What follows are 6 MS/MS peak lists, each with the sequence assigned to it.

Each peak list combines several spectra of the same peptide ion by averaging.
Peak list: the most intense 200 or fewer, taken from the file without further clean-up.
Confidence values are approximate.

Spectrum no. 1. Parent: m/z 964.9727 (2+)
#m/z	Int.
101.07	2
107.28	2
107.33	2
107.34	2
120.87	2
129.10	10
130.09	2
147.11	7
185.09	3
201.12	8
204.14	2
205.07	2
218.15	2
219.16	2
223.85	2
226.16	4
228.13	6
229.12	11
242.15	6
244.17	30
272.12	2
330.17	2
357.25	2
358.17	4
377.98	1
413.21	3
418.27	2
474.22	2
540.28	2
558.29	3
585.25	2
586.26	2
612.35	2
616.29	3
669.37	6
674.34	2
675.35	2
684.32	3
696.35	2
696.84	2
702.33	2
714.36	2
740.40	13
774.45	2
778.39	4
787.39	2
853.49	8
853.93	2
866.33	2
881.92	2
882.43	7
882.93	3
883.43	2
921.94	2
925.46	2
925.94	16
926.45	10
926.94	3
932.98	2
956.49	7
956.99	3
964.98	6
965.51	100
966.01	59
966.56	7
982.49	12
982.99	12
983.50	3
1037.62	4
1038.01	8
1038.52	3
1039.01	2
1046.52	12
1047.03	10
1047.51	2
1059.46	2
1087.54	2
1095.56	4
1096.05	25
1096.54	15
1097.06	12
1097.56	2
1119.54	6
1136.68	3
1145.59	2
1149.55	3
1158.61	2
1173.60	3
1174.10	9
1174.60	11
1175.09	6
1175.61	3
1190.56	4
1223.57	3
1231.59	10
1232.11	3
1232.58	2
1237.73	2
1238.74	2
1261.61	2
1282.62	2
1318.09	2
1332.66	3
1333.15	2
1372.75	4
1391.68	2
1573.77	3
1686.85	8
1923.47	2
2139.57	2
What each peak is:
y1 +K	147.11
y2 +G	204.14
y4 +TL	418.27
y6 +GH	612.35
y7 +G	669.37
y8 +A	740.40
y9 +I	853.49
y11 +AL	1037.62
y12 +V	1136.68
y13 +T	1237.73
b2 +GM[Oxidation]	205.07
y1-H2O	129.10
y1-NH3	130.09
prec-CH4SO(2+)	932.98
prec(2+)	964.98
y13 13C	1238.74
ID: GM[Oxidation]NDEETVALIAGGHTLGK
Conf.: 99%

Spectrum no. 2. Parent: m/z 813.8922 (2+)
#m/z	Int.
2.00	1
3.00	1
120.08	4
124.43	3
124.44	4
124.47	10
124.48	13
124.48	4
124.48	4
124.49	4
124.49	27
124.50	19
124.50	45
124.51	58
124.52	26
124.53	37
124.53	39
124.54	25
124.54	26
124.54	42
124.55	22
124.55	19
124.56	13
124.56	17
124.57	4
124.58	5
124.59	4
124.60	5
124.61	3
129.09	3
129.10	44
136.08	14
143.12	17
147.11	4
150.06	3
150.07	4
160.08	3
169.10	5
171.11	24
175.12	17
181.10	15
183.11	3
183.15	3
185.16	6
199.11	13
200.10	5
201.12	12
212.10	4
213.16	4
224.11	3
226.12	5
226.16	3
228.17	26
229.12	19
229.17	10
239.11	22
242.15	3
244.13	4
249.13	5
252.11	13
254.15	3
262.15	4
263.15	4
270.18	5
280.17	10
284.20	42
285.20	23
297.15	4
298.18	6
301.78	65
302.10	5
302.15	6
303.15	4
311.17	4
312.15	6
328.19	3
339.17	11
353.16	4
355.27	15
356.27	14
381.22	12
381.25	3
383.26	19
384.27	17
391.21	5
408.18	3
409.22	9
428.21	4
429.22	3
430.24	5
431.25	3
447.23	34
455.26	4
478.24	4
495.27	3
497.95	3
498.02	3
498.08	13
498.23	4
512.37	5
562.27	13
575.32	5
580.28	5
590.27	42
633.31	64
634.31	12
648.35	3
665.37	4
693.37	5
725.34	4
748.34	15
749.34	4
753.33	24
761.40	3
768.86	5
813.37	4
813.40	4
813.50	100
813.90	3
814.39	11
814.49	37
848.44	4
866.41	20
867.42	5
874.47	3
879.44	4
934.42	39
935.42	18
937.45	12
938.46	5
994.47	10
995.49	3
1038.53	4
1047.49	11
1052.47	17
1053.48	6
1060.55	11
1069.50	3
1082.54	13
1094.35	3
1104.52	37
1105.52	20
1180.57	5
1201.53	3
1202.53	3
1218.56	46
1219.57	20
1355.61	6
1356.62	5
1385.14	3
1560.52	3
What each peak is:
y1 +R	175.12
y2 +S	262.15
y4 +GQ	447.23
y5 +W	633.31
y6 +D	748.34
y7 +W	934.42
y8 +I	1047.49
y9 +G	1104.52
y10 +N	1218.56
y11 +H	1355.61
b2 +GI	171.11
b4 +TH	409.22
b6 +NG	580.28
b7 +I	693.37
b8 +W	879.44
b9 +D	994.47
y4-H2O	429.22
y10-NH3	1201.53
b3-H2O	254.15
b4-H2O	391.21
b6-H2O	562.27
a2	143.12
a4	381.22
a7	665.37
prec(2+)	813.90
internal-THN	353.16
y5 13C	634.31
y6 13C	749.34
y7 13C	935.42
y9 13C	1105.52
y10-NH3 13C	1202.53
y10 13C	1219.57
y11 13C	1356.62
ID: GITHNGIWDWGQSR
Conf.: 99%

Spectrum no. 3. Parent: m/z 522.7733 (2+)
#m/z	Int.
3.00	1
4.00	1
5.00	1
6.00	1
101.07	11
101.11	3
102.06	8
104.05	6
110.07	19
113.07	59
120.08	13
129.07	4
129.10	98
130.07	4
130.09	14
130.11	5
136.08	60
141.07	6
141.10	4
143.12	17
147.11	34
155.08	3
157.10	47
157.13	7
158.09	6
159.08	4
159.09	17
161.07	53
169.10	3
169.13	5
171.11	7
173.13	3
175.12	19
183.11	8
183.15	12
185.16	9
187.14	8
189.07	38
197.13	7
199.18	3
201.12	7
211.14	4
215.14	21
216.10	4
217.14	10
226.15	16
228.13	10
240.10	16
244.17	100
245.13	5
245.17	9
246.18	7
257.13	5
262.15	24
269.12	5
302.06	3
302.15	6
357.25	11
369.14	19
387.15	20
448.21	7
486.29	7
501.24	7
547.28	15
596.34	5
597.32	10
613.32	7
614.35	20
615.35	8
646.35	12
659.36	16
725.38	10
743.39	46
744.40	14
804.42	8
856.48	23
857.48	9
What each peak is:
y1 +K	147.11
y2 +P	244.17
y3 +I	357.25
y4 +E	486.29
y5 +Q	614.35
y6 +E	743.39
y7 +I	856.48
b2 +GM	189.07
b3 +I	302.15
y1-H2O	129.10
y1-NH3	130.09
y2-H2O	226.15
y5-H2O	596.34
y5-NH3	597.32
y6-H2O	725.38
a2	161.07
internal-EQE-H2O	369.14
internal-EQE	387.15
imm(Q)	101.07
imm(K)	101.11
imm(E)	102.06
imm(M)	104.05
y1-H2O 13C	130.11
y2 13C	245.17
y5 13C	615.35
y6 13C	744.40
y7 13C	857.48
ID: GMIEQEIPK
Conf.: 99%

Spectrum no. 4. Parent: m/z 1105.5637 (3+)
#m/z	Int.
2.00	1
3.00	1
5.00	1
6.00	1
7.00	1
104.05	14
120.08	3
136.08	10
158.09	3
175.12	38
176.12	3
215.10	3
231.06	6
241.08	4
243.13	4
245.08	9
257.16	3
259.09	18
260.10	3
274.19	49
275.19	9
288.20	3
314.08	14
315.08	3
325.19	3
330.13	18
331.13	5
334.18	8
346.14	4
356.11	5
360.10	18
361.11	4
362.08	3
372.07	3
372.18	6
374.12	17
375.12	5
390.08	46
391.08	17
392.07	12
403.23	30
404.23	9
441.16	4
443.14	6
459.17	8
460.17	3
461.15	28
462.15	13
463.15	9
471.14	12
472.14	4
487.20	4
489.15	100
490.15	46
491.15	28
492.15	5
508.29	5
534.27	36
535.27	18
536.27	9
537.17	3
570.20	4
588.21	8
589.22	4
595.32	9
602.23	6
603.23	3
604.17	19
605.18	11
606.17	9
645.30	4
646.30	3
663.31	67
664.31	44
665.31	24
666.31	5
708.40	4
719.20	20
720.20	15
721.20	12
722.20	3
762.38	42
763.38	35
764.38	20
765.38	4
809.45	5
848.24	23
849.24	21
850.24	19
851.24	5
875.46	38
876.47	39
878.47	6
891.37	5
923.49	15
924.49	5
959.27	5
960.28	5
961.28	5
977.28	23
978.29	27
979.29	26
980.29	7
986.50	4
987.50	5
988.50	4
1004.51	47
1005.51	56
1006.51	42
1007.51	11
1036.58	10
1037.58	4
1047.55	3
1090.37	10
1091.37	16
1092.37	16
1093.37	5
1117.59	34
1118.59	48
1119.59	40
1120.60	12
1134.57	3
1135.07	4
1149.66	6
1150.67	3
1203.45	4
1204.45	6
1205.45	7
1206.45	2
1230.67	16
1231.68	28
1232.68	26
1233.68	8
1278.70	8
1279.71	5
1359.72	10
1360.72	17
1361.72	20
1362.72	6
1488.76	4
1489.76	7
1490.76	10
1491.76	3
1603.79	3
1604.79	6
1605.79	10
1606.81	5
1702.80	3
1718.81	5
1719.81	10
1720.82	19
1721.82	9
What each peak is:
y1 +R	175.12
y2 +L	288.20
y4 +GY	508.29
y5 +S	595.32
y6 +L	708.40
y7 +T	809.45
y8 +N	923.49
y9 +L	1036.58
y10 +L	1149.66
y11 +E	1278.70
y20(2+)	1134.57
b3 +GLY	334.18
b9	1047.55
y1-NH3	158.09
imm(F)	120.08
imm(Y)	136.08
y1 13C	176.12
y8 13C	924.49
y9 13C	1037.58
y20(2+) 13C	1135.07
y10 13C	1150.67
y11 13C	1279.71
ID: GLYFPLNELPGTVC[Carbamidomethyl]FNDVELLNTLSGYLR
Conf.: 90%

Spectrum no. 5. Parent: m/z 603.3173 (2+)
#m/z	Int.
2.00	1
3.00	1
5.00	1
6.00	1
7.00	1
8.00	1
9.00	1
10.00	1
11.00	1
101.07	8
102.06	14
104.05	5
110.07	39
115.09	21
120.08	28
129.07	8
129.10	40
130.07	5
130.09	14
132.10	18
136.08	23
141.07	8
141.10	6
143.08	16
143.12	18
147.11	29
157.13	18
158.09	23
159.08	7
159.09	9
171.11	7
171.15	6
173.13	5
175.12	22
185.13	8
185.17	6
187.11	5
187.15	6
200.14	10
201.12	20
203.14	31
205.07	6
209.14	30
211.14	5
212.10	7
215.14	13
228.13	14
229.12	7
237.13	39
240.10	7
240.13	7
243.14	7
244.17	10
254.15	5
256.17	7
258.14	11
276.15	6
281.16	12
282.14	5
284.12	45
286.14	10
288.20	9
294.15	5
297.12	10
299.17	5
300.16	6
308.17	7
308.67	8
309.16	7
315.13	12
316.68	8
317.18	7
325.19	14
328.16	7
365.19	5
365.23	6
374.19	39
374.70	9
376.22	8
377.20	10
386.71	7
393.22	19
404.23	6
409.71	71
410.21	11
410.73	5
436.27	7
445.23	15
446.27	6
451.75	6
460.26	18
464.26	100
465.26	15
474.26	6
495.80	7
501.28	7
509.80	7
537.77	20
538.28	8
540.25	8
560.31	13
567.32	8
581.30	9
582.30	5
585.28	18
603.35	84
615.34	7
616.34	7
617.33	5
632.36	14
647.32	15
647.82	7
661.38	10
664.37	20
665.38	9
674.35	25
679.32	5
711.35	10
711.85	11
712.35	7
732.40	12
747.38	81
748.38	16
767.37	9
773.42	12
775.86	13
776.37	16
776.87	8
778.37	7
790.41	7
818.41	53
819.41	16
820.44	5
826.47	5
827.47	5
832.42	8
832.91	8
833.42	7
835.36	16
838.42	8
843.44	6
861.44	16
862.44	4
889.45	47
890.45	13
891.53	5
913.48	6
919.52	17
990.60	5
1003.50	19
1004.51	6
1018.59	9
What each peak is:
y1 +L	132.10
y2 +A	203.14
b2 +HV	237.13
b3 +G	294.15
b4 +V	393.22
b5 +A	464.26
b6(2+) +P	281.16
b7 +A	632.36
b7(2+)	316.68
b8 +D	747.38
b8(2+)	374.19
b9 +A	818.41
b9(2+)	409.71
b10 +A	889.45
b10(2+)	445.23
b11 +N	1003.50
b12(2+) +A	537.77
y2-H2O	185.13
y3-H2O	299.17
y3-NH3	300.16
b8-H2O(2+)	365.19
a2	209.14
a4	365.23
a5	436.27
a9	790.41
internal-AA-CO	115.09
internal-AA	143.08
internal-VA-CO	143.12
internal-VA	171.11
internal-GVA	228.13
internal-APA	240.13
internal-VGV	256.17
internal-PAD	284.12
internal-GVAP	325.19
internal-AANA	328.16
internal-PADAAN	540.25
imm(H)	110.07
b8(2+) 13C	374.70
b9(2+) 13C	410.21
b5 13C	465.26
b12(2+) 13C	538.28
b8 13C	748.38
b9 13C	819.41
b10 13C	890.45
b11 13C	1004.51
ID: HVGVAPADAANAL
Conf.: 99%

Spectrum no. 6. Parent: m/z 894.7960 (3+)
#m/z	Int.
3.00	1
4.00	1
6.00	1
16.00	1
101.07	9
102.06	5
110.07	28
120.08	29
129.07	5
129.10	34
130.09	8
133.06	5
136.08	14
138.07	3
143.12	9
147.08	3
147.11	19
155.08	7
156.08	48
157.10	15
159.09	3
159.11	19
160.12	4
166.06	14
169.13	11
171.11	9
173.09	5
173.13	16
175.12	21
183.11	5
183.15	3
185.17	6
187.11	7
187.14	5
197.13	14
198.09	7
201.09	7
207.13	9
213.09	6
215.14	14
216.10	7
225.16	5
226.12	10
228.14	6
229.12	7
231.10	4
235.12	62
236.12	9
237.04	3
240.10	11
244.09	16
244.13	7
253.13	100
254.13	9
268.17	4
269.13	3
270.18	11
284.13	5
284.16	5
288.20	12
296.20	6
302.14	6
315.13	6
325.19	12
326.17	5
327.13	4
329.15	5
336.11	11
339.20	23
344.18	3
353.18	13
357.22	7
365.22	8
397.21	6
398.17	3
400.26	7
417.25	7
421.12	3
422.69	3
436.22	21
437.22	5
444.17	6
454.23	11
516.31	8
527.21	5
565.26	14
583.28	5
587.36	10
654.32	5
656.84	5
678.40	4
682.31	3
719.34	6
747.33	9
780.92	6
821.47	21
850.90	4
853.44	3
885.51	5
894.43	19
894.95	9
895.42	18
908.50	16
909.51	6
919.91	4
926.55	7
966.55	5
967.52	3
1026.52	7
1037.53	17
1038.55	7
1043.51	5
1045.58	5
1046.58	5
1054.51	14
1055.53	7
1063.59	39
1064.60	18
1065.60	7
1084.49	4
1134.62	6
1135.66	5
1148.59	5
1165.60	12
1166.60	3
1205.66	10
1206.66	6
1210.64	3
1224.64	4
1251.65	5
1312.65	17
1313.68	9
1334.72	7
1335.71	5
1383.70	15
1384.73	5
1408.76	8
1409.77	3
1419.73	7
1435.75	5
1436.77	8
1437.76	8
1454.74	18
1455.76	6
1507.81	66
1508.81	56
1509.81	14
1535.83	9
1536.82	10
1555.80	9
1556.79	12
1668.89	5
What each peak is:
y1 +R	175.12
y2 +I	288.20
y3 +E	417.25
y4 +V	516.31
y5 +A	587.36
y7 +PH	821.47
y8 +S	908.50
y9 +E	1037.53
y10 +Q	1165.60
y11 +F	1312.65
y11(2+)	656.84
y12 +A	1383.70
y13 +A	1454.74
y14 +T	1555.80
y15 +L	1668.89
b2 +GV	157.10
b3 +L	270.18
b4 +S	357.22
y10-NH3	1148.59
b4-H2O	339.20
b12-H2O	1210.64
a2	129.10
internal-TAA-H2O	226.12
internal-TAA	244.13
internal-N[Deamidated]QA	315.13
internal-ELT-H2O	326.17
internal-QAE	329.15
internal-ELT	344.18
internal-HAVE	437.22
internal-N[Deamidated]QAE	444.17
imm(Q)	101.07
imm(E)	102.06
imm(H)	110.07
imm(F)	120.08
y8 13C	909.51
y9 13C	1038.55
y10 13C	1166.60
y13 13C	1455.76
y14 13C	1556.79
ID: GVLSLTN[Deamidated]QAELTAAFQESPHAVEIR
Conf.: 99%

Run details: Taxon: Escherichia coli. Tandem mass spectra were obtained by HCD.